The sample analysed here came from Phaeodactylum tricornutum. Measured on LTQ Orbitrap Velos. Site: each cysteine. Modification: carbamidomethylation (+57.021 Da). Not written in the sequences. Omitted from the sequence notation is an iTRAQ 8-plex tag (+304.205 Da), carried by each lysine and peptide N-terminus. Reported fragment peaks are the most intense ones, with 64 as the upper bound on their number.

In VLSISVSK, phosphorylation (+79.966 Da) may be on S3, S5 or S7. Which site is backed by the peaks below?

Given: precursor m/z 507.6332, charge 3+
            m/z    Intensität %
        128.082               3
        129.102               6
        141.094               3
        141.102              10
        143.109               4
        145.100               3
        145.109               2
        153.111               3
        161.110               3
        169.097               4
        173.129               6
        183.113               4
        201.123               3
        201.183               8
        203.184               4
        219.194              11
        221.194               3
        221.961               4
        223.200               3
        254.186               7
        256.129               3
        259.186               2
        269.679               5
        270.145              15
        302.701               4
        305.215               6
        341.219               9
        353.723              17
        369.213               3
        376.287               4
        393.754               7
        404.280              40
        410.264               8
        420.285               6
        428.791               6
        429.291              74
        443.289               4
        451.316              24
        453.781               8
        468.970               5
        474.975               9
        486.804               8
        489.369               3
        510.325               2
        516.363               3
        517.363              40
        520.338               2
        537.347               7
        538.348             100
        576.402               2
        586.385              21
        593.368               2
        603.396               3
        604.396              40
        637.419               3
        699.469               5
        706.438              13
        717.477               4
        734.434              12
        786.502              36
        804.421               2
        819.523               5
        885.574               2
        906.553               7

The peptide is VLSIS[+79.9663]VSK; the site is S5. b3 at 604.396, b4 at 717.477 and y4 at 804.421 can be matched with the modification on S5, but not with it on S3. The fragment evidence, y2(2+) at 269.679, y2 at 538.348 and y3 at 637.419, agrees with S5 but not with S7.

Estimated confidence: 99%
Ions assigned: [(173.13, "internal LS-CO"), (183.11, "internal LS-H2O"), (201.12, "internal LS"), (269.68, "y2(2+)"), (305.22, "intact tag"), (353.72, "y4-H3PO4(2+)"), (376.29, "a1"), (404.28, "b1"), (410.26, "y5-H3PO4(2+)"), (451.32, "y1"), (453.78, "y6-H3PO4(2+)"), (474.98, "parent-H3PO4(3+)"), (489.37, "a2"), (510.33, "y7-H3PO4(2+)"), (517.36, "b2"), (520.34, "y2-H2O"), (538.35, "y2"), (576.40, "a3"), (586.39, "b3-H2O"), (604.40, "b3"), (637.42, "y3"), (699.47, "b4-H2O"), (706.44, "y4-H3PO4"), (717.48, "b4"), (786.50, "b5-H3PO4"), (804.42, "y4"), (819.52, "y5-H3PO4"), (885.57, "b6-H3PO4"), (906.55, "y6-H3PO4")]